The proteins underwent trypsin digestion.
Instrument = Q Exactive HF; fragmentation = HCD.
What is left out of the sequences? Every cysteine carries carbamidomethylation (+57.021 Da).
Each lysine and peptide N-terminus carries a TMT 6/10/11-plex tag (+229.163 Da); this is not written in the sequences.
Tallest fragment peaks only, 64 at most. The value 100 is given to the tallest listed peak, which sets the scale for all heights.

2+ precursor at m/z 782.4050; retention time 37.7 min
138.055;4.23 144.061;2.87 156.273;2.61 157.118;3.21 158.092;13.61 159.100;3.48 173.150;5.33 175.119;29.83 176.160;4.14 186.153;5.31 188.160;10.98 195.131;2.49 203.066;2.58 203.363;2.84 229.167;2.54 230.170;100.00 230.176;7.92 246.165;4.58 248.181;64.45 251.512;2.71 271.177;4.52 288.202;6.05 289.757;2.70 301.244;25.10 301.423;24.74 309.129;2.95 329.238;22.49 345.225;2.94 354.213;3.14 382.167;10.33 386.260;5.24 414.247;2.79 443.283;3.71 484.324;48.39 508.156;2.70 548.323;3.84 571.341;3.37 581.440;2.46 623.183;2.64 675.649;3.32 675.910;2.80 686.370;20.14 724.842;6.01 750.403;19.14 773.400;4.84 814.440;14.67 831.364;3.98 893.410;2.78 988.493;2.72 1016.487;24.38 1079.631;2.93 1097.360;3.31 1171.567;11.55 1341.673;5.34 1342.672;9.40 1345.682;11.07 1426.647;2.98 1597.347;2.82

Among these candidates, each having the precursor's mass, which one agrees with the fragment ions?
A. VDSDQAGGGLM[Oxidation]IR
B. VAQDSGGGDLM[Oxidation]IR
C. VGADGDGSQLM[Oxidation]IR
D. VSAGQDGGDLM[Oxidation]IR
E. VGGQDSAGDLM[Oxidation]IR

E fits best. Tally of matched b and y ions: 5 for A, 5 for B, 6 for C, 5 for D and 10 for E.

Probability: 99%
What each peak is: 158.092 [y(1)-NH3] | 175.119 [y(1)] | 230.170 [intact tag] | 271.177 [y(2)-NH3] | 288.202 [y(2)] | 301.244 [a(1)] | 329.238 [b(1)] | 386.260 [b(2)] | 443.283 [b(3)] | 484.324 [y(4)-CH4SO] | 548.323 [y(4)] | 571.341 [b(4)] | 686.370 [b(5)] | 750.403 [precursor-CH4SO++] | 773.400 [b(6)] | 814.440 [y(8)-CH4SO] | 988.493 [a(9)] | 1016.487 [b(9)] | 1171.567 [y(12)-CH4SO]